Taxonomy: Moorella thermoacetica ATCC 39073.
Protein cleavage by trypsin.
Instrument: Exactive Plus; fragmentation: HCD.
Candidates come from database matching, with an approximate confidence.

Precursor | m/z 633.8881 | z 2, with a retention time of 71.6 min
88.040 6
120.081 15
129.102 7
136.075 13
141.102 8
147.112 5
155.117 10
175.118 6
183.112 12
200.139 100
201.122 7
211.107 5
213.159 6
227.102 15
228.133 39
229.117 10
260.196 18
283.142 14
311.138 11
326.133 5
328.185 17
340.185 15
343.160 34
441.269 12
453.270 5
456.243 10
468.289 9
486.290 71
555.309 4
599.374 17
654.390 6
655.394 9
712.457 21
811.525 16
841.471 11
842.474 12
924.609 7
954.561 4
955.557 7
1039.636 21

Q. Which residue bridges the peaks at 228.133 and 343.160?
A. Observed difference: 115.027. Matching residue: aspartate (D). Residue mass: 115.027.

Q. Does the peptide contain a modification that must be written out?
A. No, there is none to report.

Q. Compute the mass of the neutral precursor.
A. It comes to 1265.762 Da, via (m/z − 1.00728) × 2.

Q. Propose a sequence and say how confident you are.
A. {"NIDLVILPEIK": "99%"}

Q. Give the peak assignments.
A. y1 at 147.112 | y2 at 260.196 | y4 at 486.290 | y5 at 599.374 | y6 at 712.457 | y7 at 811.525 | y8 at 924.609 | y9 at 1039.636 | b2 at 228.133 | b3 at 343.160 | b4 at 456.243 | b5 at 555.309 | y1-H2O at 129.102 | b2-NH3 at 211.107 | b3-NH3 at 326.133 | a2 at 200.139 | int. ID-CO at 201.122 | int. LV at 213.159 | int. PE at 227.102 | int. ID at 229.117 | int. DLV at 328.185 | int. LPE at 340.185 | int. IDLV at 441.269 | int. ILPE at 453.270 | imm D at 88.040

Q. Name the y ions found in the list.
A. y1, y2, y4, y5, y6, y7, y8 and y9.

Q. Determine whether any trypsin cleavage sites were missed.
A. Zero.

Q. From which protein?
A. ATPase (Moth_1296, Q2RIX9), residues 260 to 270 (shared; other genes: 2).